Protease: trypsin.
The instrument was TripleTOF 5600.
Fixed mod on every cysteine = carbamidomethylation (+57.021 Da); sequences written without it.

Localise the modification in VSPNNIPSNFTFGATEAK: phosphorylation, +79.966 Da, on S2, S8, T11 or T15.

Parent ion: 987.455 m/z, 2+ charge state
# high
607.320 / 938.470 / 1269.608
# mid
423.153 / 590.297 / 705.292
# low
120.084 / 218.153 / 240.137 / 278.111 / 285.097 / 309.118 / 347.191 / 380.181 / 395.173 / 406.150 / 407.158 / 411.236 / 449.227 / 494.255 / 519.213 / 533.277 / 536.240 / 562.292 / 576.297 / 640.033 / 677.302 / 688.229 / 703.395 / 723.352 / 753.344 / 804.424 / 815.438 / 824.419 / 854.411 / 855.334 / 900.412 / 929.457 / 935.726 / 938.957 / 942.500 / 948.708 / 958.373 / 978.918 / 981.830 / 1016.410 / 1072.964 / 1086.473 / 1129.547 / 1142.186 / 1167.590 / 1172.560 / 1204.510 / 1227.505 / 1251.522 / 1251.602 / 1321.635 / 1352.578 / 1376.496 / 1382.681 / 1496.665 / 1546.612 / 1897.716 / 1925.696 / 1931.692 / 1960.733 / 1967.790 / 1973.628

S2, not S8, is consistent with b6 at 705.292, y16 2+ at 854.411 and y12 at 1269.608. b6 at 705.292, y16 2+ at 854.411 and y12 at 1269.608: consistent with S2, not with T11. y6 at 576.297, b6 at 705.292 and y12 at 1269.608 will fit S2 but will not fit T15. The modification resides on S2; written in full, VS(ph)PNNIPSNFTFGATEAK.

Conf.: almost certain
What each peak is: 218.153 is y2, 347.191 is y3, 576.297 is y6, 824.419 is y8, 1172.560 is y11, 1269.608 is y12, 1382.681 is y13, 854.411 is y16 2+, 705.292 is b6, 1251.522 is b11, 1251.602 is y12-H2O, 607.320 is b6-H3PO4, 677.302 is a6, 938.470 is precursor-H3PO4 2+, 120.084 is immonium F